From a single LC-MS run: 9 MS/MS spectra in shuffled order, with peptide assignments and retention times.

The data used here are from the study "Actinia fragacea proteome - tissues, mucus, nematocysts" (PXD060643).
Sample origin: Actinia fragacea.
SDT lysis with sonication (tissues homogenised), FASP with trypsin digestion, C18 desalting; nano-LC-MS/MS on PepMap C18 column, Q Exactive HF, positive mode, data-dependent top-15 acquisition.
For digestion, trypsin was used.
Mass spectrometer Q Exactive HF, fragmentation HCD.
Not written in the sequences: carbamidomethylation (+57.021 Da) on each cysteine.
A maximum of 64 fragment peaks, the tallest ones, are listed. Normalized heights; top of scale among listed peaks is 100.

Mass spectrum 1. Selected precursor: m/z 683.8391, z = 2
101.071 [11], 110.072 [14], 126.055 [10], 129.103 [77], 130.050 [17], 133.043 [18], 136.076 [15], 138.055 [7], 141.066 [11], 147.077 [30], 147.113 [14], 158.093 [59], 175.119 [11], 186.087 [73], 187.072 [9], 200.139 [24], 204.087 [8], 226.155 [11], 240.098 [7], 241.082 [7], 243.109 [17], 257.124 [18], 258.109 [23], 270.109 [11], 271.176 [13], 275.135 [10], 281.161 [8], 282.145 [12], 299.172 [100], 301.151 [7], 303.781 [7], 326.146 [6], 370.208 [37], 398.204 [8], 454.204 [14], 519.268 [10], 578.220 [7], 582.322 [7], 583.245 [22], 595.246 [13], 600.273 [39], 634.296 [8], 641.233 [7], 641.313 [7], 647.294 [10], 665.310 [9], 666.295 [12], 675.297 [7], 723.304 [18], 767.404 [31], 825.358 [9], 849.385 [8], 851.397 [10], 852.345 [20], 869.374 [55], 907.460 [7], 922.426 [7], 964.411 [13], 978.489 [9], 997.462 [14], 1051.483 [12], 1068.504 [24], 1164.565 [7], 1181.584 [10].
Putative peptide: NALAKPGDPNNQQ (near certain, 99%)
Peak identities:
101.071 [11] immonium Q, 110.072 [14] ?, 126.055 [10] ?, 129.103 [77] ?, 130.050 [17] y1-NH3, 133.043 [18] ?, 136.076 [15] ?, 138.055 [7] ?, 141.066 [11] ?, 147.077 [30] y1, 147.113 [14] ?, 158.093 [59] a2, 175.119 [11] ?, 186.087 [73] b2, 187.072 [9] ?, 200.139 [24] internal-AK, 204.087 [8] ?, 226.155 [11] internal-KP, 240.098 [7] ?, 241.082 [7] ?, 243.109 [17] internal-NQ, 257.124 [18] y2-H2O, 258.109 [23] y2-NH3, 270.109 [11] internal-PGD, 271.176 [13] a3, 275.135 [10] y2, 281.161 [8] b3-H2O, 282.145 [12] b3-NH3, 299.172 [100] b3, 301.151 [7] ?, 303.781 [7] ?, 326.146 [6] internal-PNN, 370.208 [37] b4, 398.204 [8] internal-KPGD, 454.204 [14] internal-PNNQ, 519.268 [10] ?, 578.220 [7] ?, 582.322 [7] ?, 583.245 [22] y5-NH3, 595.246 [13] internal-PGDPNN, 600.273 [39] y5, 634.296 [8] ?, 641.233 [7] ?, 641.313 [7] ?, 647.294 [10] ?, 665.310 [9] ?, 666.295 [12] ?, 675.297 [7] ?, 723.304 [18] ?, 767.404 [31] b8, 825.358 [9] ?, 849.385 [8] ?, 851.397 [10] ?, 852.345 [20] y8-NH3, 869.374 [55] y8, 907.460 [7] ?, 922.426 [7] ?, 964.411 [13] ?, 978.489 [9] b10, 997.462 [14] y9, 1051.483 [12] y10-NH3, 1068.504 [24] y10, 1164.565 [7] y11-NH3, 1181.584 [10] y11.
Retention time: 14.4 min

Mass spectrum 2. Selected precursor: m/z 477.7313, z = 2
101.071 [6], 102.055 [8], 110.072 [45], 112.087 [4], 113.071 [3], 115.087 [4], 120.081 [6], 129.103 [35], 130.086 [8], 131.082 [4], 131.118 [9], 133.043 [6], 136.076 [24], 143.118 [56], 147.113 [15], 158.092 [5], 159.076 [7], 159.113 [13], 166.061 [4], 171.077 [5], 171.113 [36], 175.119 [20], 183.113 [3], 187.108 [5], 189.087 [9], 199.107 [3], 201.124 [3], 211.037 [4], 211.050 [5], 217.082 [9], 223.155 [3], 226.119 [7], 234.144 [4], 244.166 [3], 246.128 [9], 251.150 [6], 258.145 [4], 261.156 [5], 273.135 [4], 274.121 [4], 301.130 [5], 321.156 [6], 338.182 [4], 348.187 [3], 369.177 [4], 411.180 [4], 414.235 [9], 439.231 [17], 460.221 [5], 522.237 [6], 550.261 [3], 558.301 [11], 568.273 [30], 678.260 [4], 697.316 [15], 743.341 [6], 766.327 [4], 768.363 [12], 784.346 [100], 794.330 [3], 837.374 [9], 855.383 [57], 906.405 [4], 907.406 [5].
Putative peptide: VASEETYR (near certain, 99%)
Peak identities:
101.071 [6] ?, 102.055 [8] immonium E, 110.072 [45] ?, 112.087 [4] immonium R-NH3, 113.071 [3] ?, 115.087 [4] ?, 120.081 [6] ?, 129.103 [35] ?, 130.086 [8] ?, 131.082 [4] internal-AS-CO, 131.118 [9] ?, 133.043 [6] ?, 136.076 [24] immonium Y, 143.118 [56] a2, 147.113 [15] ?, 158.092 [5] y1-NH3, 159.076 [7] internal-AS, 159.113 [13] ?, 166.061 [4] ?, 171.077 [5] ?, 171.113 [36] b2, 175.119 [20] y1, 183.113 [3] ?, 187.108 [5] ?, 189.087 [9] internal-SE-CO, 199.107 [3] ?, 201.124 [3] ?, 211.037 [4] ?, 211.050 [5] ?, 217.082 [9] internal-SE, 223.155 [3] ?, 226.119 [7] ?, 234.144 [4] ?, 244.166 [3] ?, 246.128 [9] ?, 251.150 [6] ?, 258.145 [4] b3, 261.156 [5] ?, 273.135 [4] ?, 274.121 [4] ?, 301.130 [5] ?, 321.156 [6] y2-NH3, 338.182 [4] y2, 348.187 [3] ?, 369.177 [4] b4-H2O, 411.180 [4] ?, 414.235 [9] ?, 439.231 [17] y3, 460.221 [5] ?, 522.237 [6] ?, 550.261 [3] y4-H2O, 558.301 [11] ?, 568.273 [30] y4, 678.260 [4] ?, 697.316 [15] y5, 743.341 [6] ?, 766.327 [4] ?, 768.363 [12] ?, 784.346 [100] y6, 794.330 [3] ?, 837.374 [9] y7-H2O, 855.383 [57] y7, 906.405 [4] ?, 907.406 [5] ?.
Retention time: 10.5 min

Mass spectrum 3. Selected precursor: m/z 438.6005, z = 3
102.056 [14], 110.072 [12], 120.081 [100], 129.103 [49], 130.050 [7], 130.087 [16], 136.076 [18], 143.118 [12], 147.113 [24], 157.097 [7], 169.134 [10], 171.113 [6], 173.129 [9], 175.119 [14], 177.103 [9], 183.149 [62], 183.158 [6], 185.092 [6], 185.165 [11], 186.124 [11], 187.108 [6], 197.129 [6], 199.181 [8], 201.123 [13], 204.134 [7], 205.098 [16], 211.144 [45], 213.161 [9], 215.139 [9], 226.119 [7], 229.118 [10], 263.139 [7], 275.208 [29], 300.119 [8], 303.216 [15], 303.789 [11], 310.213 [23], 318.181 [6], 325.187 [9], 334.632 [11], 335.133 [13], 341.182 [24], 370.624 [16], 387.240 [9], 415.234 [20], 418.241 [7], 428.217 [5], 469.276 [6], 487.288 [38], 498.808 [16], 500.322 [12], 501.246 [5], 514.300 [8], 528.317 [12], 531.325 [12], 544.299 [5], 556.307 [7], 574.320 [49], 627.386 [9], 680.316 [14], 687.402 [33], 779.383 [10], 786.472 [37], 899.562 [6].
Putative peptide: FGIPIVISPDKK (near certain, 99%)
Peak identities:
102.056 [14] ?, 110.072 [12] ?, 120.081 [100] immonium F, 129.103 [49] y1-H2O, 130.050 [7] ?, 130.087 [16] y1-NH3, 136.076 [18] ?, 143.118 [12] internal-GI-CO, 147.113 [24] y1, 157.097 [7] internal-SP-CO, 169.134 [10] ?, 171.113 [6] internal-GI, 173.129 [9] internal-IS-CO, 175.119 [14] ?, 177.103 [9] a2, 183.149 [62] internal-IP-CO, 183.158 [6] ?, 185.092 [6] internal-SP, 185.165 [11] internal-IV-CO, 186.124 [11] ?, 187.108 [6] y3-NH3^2, 197.129 [6] ?, 199.181 [8] ?, 201.123 [13] internal-IS, 204.134 [7] ?, 205.098 [16] b2, 211.144 [45] internal-IP, 213.161 [9] internal-IV, 215.139 [9] ?, 226.119 [7] ?, 229.118 [10] ?, 263.139 [7] ?, 275.208 [29] y2, 300.119 [8] internal-SPD, 303.216 [15] ?, 303.789 [11] ?, 310.213 [23] internal-PIV, 318.181 [6] b3, 325.187 [9] ?, 334.632 [11] ?, 335.133 [13] ?, 341.182 [24] internal-PDK, 370.624 [16] ?, 387.240 [9] a4, 415.234 [20] b4, 418.241 [7] ?, 428.217 [5] internal-SPDK, 469.276 [6] y4-H2O, 487.288 [38] y4, 498.808 [16] y9^2, 500.322 [12] a5, 501.246 [5] ?, 514.300 [8] ?, 528.317 [12] b5, 531.325 [12] ?, 544.299 [5] ?, 556.307 [7] y5-H2O, 574.320 [49] y5, 627.386 [9] b6, 680.316 [14] ?, 687.402 [33] y6, 779.383 [10] ?, 786.472 [37] y7, 899.562 [6] y8.
Retention time: 51.0 min

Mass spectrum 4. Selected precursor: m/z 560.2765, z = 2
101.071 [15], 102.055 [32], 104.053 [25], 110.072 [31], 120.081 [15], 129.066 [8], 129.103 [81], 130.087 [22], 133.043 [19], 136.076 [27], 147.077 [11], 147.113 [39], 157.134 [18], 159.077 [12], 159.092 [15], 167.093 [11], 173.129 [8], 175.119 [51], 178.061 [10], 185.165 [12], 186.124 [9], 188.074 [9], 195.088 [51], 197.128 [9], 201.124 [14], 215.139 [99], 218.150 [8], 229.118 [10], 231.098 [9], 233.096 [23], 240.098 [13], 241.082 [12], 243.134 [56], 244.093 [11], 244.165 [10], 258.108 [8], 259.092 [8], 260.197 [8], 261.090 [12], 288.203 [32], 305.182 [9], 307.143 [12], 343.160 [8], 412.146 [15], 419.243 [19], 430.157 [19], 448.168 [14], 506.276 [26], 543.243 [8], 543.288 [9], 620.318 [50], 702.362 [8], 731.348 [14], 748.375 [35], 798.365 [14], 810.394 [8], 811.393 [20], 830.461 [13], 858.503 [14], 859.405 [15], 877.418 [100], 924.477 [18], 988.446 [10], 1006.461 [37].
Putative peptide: LEEQNSMLR (near certain, 99%)
Peak identities:
101.071 [15] immonium Q, 102.055 [32] immonium E, 104.053 [25] immonium M, 110.072 [31] ?, 120.081 [15] ?, 129.066 [8] ?, 129.103 [81] ?, 130.087 [22] ?, 133.043 [19] ?, 136.076 [27] ?, 147.077 [11] ?, 147.113 [39] ?, 157.134 [18] ?, 159.077 [12] ?, 159.092 [15] ?, 167.093 [11] ?, 173.129 [8] ?, 175.119 [51] y1, 178.061 [10] ?, 185.165 [12] ?, 186.124 [9] ?, 188.074 [9] ?, 195.088 [51] ?, 197.128 [9] ?, 201.124 [14] ?, 215.139 [99] a2, 218.150 [8] ?, 229.118 [10] ?, 231.098 [9] internal-EE-CO, 233.096 [23] ?, 240.098 [13] internal-EQ-H2O, 241.082 [12] internal-EE-H2O, 243.134 [56] b2, 244.093 [11] ?, 244.165 [10] ?, 258.108 [8] internal-EQ, 259.092 [8] internal-EE, 260.197 [8] ?, 261.090 [12] ?, 288.203 [32] y2, 305.182 [9] ?, 307.143 [12] ?, 343.160 [8] ?, 412.146 [15] ?, 419.243 [19] y3, 430.157 [19] ?, 448.168 [14] ?, 506.276 [26] y4, 543.243 [8] ?, 543.288 [9] ?, 620.318 [50] y5, 702.362 [8] ?, 731.348 [14] y6-NH3, 748.375 [35] y6, 798.365 [14] ?, 810.394 [8] ?, 811.393 [20] ?, 830.461 [13] ?, 858.503 [14] ?, 859.405 [15] y7-H2O, 877.418 [100] y7, 924.477 [18] ?, 988.446 [10] y8-H2O, 1006.461 [37] y8.
Retention time: 23.0 min

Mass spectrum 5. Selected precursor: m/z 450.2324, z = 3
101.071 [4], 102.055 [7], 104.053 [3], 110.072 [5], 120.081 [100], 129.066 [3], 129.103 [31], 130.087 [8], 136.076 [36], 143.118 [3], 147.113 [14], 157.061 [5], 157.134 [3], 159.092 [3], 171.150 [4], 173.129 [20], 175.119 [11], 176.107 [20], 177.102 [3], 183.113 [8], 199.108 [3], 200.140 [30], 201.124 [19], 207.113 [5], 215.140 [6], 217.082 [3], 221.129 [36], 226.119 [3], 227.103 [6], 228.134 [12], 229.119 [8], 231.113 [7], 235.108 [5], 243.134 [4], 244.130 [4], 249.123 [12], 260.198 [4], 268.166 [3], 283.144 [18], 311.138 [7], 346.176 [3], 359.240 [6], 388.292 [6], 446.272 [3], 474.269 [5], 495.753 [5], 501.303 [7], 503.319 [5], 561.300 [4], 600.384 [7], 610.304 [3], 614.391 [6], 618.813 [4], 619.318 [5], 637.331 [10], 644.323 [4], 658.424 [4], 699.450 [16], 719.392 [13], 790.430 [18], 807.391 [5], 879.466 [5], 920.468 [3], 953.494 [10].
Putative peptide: FTFYASEDKLK (near certain, 99%)
Peak identities:
101.071 [4] ?, 102.055 [7] immonium E, 104.053 [3] ?, 110.072 [5] ?, 120.081 [100] immonium F, 129.066 [3] ?, 129.103 [31] y1-H2O, 130.087 [8] y1-NH3, 136.076 [36] immonium Y, 143.118 [3] ?, 147.113 [14] y1, 157.061 [5] ?, 157.134 [3] ?, 159.092 [3] ?, 171.150 [4] ?, 173.129 [20] ?, 175.119 [11] ?, 176.107 [20] ?, 177.102 [3] ?, 183.113 [8] ?, 199.108 [3] ?, 200.140 [30] ?, 201.124 [19] ?, 207.113 [5] internal-YA-CO, 215.140 [6] ?, 217.082 [3] internal-SE, 221.129 [36] a2, 226.119 [3] ?, 227.103 [6] ?, 228.134 [12] ?, 229.119 [8] ?, 231.113 [7] b2-H2O, 235.108 [5] internal-YA, 243.134 [4] ?, 244.130 [4] internal-DK, 249.123 [12] b2, 260.198 [4] y2, 268.166 [3] ?, 283.144 [18] internal-FY-CO, 311.138 [7] internal-FY, 346.176 [3] ?, 359.240 [6] ?, 388.292 [6] y3, 446.272 [3] ?, 474.269 [5] ?, 495.753 [5] ?, 501.303 [7] ?, 503.319 [5] y4, 561.300 [4] ?, 600.384 [7] ?, 610.304 [3] ?, 614.391 [6] ?, 618.813 [4] ?, 619.318 [5] ?, 637.331 [10] ?, 644.323 [4] ?, 658.424 [4] ?, 699.450 [16] ?, 719.392 [13] y6, 790.430 [18] y7, 807.391 [5] ?, 879.466 [5] ?, 920.468 [3] ?, 953.494 [10] y8.
Retention time: 37.6 min

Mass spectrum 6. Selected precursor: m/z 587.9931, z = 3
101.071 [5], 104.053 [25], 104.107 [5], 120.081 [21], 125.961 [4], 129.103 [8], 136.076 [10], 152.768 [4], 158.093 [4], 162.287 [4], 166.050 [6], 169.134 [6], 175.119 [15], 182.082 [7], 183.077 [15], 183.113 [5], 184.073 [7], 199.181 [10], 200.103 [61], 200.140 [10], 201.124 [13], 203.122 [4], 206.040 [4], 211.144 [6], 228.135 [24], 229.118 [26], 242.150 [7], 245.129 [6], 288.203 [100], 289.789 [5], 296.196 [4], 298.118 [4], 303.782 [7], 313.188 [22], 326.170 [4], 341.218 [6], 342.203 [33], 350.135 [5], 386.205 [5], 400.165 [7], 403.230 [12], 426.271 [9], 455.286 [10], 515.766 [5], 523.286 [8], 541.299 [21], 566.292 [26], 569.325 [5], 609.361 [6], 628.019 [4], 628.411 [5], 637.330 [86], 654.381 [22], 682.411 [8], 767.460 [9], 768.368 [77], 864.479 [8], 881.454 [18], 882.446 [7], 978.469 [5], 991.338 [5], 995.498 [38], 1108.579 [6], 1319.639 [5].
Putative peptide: AQILDLINLMAYDLR (near certain, 99%)
Peak identities:
101.071 [5] immonium Q, 104.053 [25] immonium M, 104.107 [5] ?, 120.081 [21] ?, 125.961 [4] ?, 129.103 [8] ?, 136.076 [10] immonium Y, 152.768 [4] ?, 158.093 [4] y1-NH3, 162.287 [4] ?, 166.050 [6] ?, 169.134 [6] ?, 175.119 [15] y1, 182.082 [7] ?, 183.077 [15] b2-NH3, 183.113 [5] ?, 184.073 [7] ?, 199.181 [10] ?, 200.103 [61] b2, 200.140 [10] internal-IN-CO, 201.124 [13] internal-LD-CO, 203.122 [4] ?, 206.040 [4] ?, 211.144 [6] ?, 228.135 [24] internal-IN, 229.118 [26] internal-LD, 242.150 [7] internal-QI, 245.129 [6] ?, 288.203 [100] y2, 289.789 [5] ?, 296.196 [4] ?, 298.118 [4] ?, 303.782 [7] ?, 313.188 [22] b3, 326.170 [4] ?, 341.218 [6] internal-LIN, 342.203 [33] internal-ILD, 350.135 [5] internal-AYD, 386.205 [5] y3-NH3, 400.165 [7] ?, 403.230 [12] y3, 426.271 [9] b4, 455.286 [10] internal-ILDL, 515.766 [5] ?, 523.286 [8] b5-H2O, 541.299 [21] b5, 566.292 [26] y4, 569.325 [5] ?, 609.361 [6] ?, 628.019 [4] ?, 628.411 [5] ?, 637.330 [86] y5, 654.381 [22] b6, 682.411 [8] ?, 767.460 [9] b7, 768.368 [77] y6, 864.479 [8] b8-NH3, 881.454 [18] y7, 882.446 [7] ?, 978.469 [5] y8-NH3, 991.338 [5] ?, 995.498 [38] y8, 1108.579 [6] y9, 1319.639 [5] ?.
Retention time: 77.5 min

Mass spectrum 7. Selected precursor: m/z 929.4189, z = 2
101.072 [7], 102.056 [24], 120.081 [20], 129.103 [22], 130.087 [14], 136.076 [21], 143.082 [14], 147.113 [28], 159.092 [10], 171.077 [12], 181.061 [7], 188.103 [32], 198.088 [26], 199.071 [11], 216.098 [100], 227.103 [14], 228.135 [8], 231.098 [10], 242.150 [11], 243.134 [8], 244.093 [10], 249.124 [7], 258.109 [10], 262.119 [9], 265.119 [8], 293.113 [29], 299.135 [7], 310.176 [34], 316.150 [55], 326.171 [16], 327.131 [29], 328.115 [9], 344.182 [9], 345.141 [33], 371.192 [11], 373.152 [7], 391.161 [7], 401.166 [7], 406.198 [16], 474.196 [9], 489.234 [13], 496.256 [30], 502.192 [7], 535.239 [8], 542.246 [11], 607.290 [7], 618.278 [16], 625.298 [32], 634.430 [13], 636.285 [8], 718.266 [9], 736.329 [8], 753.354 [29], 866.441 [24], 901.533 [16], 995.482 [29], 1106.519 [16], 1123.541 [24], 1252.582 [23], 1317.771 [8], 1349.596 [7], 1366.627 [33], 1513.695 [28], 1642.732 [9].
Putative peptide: NTEFNEQELQEWYK (near certain, 99%)
Peak identities:
101.072 [7] immonium Q, 102.056 [24] immonium E, 120.081 [20] immonium F, 129.103 [22] y1-H2O, 130.087 [14] y1-NH3, 136.076 [21] immonium Y, 143.082 [14] ?, 147.113 [28] y1, 159.092 [10] immonium W, 171.077 [12] ?, 181.061 [7] ?, 188.103 [32] a2, 198.088 [26] b2-H2O, 199.071 [11] b2-NH3, 216.098 [100] b2, 227.103 [14] ?, 228.135 [8] ?, 231.098 [10] internal-TE, 242.150 [11] internal-LQ, 243.134 [8] internal-EL, 244.093 [10] internal-NE, 249.124 [7] ?, 258.109 [10] internal-EQ, 262.119 [9] internal-FN, 265.119 [8] ?, 293.113 [29] ?, 299.135 [7] ?, 310.176 [34] y2, 316.150 [55] ?, 326.171 [16] ?, 327.131 [29] b3-H2O, 328.115 [9] b3-NH3, 344.182 [9] ?, 345.141 [33] b3, 371.192 [11] internal-QEL, 373.152 [7] internal-EFN-H2O, 391.161 [7] internal-EFN, 401.166 [7] ?, 406.198 [16] ?, 474.196 [9] b4-H2O, 489.234 [13] ?, 496.256 [30] y3, 502.192 [7] ?, 535.239 [8] ?, 542.246 [11] ?, 607.290 [7] y4-H2O, 618.278 [16] y9-NH3^2, 625.298 [32] y4, 634.430 [13] ?, 636.285 [8] ?, 718.266 [9] b6-NH3, 736.329 [8] y5-NH3, 753.354 [29] y5, 866.441 [24] y6, 901.533 [16] ?, 995.482 [29] y7, 1106.519 [16] y8-NH3, 1123.541 [24] y8, 1252.582 [23] y9, 1317.771 [8] ?, 1349.596 [7] y10-NH3, 1366.627 [33] y10, 1513.695 [28] y11, 1642.732 [9] y12.
Retention time: 58.8 min

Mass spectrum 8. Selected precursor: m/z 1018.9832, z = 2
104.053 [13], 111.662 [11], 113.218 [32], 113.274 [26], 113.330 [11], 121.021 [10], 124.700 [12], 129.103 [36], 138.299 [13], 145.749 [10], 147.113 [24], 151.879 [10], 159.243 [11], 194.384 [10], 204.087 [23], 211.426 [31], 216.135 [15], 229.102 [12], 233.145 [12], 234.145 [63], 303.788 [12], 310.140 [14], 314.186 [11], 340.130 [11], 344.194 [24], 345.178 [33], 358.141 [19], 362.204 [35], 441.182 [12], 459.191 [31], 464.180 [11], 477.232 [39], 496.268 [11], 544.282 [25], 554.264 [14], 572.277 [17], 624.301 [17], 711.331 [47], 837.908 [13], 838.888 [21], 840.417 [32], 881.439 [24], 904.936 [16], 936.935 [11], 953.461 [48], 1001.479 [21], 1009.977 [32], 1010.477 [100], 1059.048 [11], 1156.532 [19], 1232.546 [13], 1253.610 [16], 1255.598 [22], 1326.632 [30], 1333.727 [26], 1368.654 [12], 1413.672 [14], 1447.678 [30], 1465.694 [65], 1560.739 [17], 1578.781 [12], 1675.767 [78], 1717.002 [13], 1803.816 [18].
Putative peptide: MPETLPDRSEVASFDQSK (near certain, 99%)
Peak identities:
104.053 [13] immonium M, 111.662 [11] ?, 113.218 [32] ?, 113.274 [26] ?, 113.330 [11] ?, 121.021 [10] ?, 124.700 [12] ?, 129.103 [36] y1-H2O, 138.299 [13] ?, 145.749 [10] ?, 147.113 [24] y1, 151.879 [10] ?, 159.243 [11] ?, 194.384 [10] ?, 204.087 [23] ?, 211.426 [31] ?, 216.135 [15] y2-H2O, 229.102 [12] b2, 233.145 [12] ?, 234.145 [63] y2, 303.788 [12] ?, 310.140 [14] ?, 314.186 [11] ?, 340.130 [11] b3-H2O, 344.194 [24] y3-H2O, 345.178 [33] y3-NH3, 358.141 [19] b3, 362.204 [35] y3, 441.182 [12] b4-H2O, 459.191 [31] b4, 464.180 [11] ?, 477.232 [39] y4, 496.268 [11] ?, 544.282 [25] a5, 554.264 [14] b5-H2O, 572.277 [17] b5, 624.301 [17] y5, 711.331 [47] y6, 837.908 [13] ?, 838.888 [21] ?, 840.417 [32] y15^2, 881.439 [24] y8, 904.936 [16] y16^2, 936.935 [11] b17-H2O^2, 953.461 [48] y17^2, 1001.479 [21] ?, 1009.977 [32] prec-H2O^2, 1010.477 [100] y9, 1059.048 [11] ?, 1156.532 [19] b10, 1232.546 [13] ?, 1253.610 [16] y11, 1255.598 [22] b11, 1326.632 [30] b12, 1333.727 [26] ?, 1368.654 [12] y12, 1413.672 [14] b13, 1447.678 [30] y13-H2O, 1465.694 [65] y13, 1560.739 [17] b14, 1578.781 [12] y14, 1675.767 [78] b15, 1717.002 [13] ?, 1803.816 [18] b16.
Retention time: 42.3 min

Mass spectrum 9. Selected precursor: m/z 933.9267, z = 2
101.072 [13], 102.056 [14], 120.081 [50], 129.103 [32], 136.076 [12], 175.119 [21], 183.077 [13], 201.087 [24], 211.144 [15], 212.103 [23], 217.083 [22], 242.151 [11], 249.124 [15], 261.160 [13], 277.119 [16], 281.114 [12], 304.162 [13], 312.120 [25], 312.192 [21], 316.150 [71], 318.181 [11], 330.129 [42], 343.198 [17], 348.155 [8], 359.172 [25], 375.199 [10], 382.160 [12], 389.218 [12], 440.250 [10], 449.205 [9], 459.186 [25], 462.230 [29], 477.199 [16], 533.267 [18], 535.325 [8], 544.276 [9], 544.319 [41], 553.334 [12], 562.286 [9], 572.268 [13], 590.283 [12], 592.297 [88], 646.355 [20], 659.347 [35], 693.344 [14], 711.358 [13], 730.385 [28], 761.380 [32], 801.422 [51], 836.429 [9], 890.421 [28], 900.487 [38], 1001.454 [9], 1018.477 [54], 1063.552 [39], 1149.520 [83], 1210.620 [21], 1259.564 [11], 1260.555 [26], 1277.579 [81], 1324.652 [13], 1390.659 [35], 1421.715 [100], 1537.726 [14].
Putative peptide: EAEFLQMQEDLASAER (near certain, 99%)
Peak identities:
101.072 [13] immonium Q, 102.056 [14] a1, 120.081 [50] immonium F, 129.103 [32] ?, 136.076 [12] ?, 175.119 [21] y1, 183.077 [13] b2-H2O, 201.087 [24] b2, 211.144 [15] ?, 212.103 [23] ?, 217.083 [22] ?, 242.151 [11] internal-LQ, 249.124 [15] internal-EF-CO, 261.160 [13] internal-FL, 277.119 [16] internal-EF, 281.114 [12] ?, 304.162 [13] y2, 312.120 [25] b3-H2O, 312.192 [21] ?, 316.150 [71] ?, 318.181 [11] ?, 330.129 [42] b3, 343.198 [17] internal-LASA, 348.155 [8] internal-AEF, 359.172 [25] ?, 375.199 [10] y3, 382.160 [12] ?, 389.218 [12] internal-FLQ, 440.250 [10] ?, 449.205 [9] a4, 459.186 [25] b4-H2O, 462.230 [29] y4, 477.199 [16] b4, 533.267 [18] y5, 535.325 [8] ?, 544.276 [9] ?, 544.319 [41] ?, 553.334 [12] ?, 562.286 [9] a5, 572.268 [13] b5-H2O, 590.283 [12] b5, 592.297 [88] ?, 646.355 [20] y6, 659.347 [35] ?, 693.344 [14] ?, 711.358 [13] ?, 730.385 [28] ?, 761.380 [32] y7, 801.422 [51] ?, 836.429 [9] ?, 890.421 [28] y8, 900.487 [38] ?, 1001.454 [9] y9-NH3, 1018.477 [54] y9, 1063.552 [39] ?, 1149.520 [83] y10, 1210.620 [21] ?, 1259.564 [11] y11-H2O, 1260.555 [26] y11-NH3, 1277.579 [81] y11, 1324.652 [13] ?, 1390.659 [35] y12, 1421.715 [100] ?, 1537.726 [14] y13.
Retention time: 63.8 min